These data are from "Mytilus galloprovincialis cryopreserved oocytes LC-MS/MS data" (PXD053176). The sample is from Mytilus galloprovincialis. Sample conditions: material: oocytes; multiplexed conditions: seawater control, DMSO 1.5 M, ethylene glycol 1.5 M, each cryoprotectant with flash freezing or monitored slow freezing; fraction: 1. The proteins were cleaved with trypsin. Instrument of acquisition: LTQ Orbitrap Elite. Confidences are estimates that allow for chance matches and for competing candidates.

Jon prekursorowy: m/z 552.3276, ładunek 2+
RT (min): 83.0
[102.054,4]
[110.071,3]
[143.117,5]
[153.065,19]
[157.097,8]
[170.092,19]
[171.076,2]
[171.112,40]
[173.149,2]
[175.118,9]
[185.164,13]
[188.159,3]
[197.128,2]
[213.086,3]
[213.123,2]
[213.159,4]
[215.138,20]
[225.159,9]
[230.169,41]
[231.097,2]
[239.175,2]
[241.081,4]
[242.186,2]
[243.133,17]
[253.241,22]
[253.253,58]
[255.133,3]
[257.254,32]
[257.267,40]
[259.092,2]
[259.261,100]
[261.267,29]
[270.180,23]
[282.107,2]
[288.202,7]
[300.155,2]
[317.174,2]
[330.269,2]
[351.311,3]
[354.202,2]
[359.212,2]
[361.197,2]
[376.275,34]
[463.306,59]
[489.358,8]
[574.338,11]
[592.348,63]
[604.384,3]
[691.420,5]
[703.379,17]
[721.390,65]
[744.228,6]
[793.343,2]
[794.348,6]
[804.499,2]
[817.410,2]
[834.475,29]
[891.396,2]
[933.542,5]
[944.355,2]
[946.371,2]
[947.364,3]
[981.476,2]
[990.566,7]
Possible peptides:
- IGVLEESK(tmt) (confident)
Formula: C46[13C]4H87N10[15N]O16
Monoisotopic mass: 1102.6437 Da
Mass error: -2.7 ppm
Matched intensity: 45%
Backbone bonds with an ion: 7 of 7
From protein: Small ribosomal subunit protein uS4 (MGAL_10B044863, A0A8B6H5I1)
Protein's organism: Mytilus galloprovincialis
Observed mass: 1102.641 Da
Residues whose order the peaks leave open: none
Ion assignments:
102.054,E immonium
143.117,a2
171.112,b2
230.169,intact tag
242.186,a3
270.180,b3
361.197,y4(2+)
376.275,y1
463.306,y2
574.338,y3-H2O
592.348,y3
703.379,y4-H2O
721.390,y4
834.475,y5
933.542,y6
990.566,y7